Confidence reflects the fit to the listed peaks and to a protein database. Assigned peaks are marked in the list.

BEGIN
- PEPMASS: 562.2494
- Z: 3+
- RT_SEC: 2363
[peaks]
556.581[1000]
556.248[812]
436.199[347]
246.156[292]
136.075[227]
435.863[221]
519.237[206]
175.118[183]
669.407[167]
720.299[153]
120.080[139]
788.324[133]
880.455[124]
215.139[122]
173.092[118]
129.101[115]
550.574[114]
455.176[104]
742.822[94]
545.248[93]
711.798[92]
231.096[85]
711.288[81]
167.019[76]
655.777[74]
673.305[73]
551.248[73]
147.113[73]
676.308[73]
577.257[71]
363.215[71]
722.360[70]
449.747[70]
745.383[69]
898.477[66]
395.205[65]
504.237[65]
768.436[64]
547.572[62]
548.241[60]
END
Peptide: unassigned
Precursor neutral mass: 1683.726 Da

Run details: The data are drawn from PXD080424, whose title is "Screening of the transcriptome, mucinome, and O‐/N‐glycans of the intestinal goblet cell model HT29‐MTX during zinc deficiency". Taxonomy: Homo sapiens. Proteolytic enzyme: trypsin. The measurements used Orbitrap Eclipse as the mass spectrometer and HCD for fragmentation.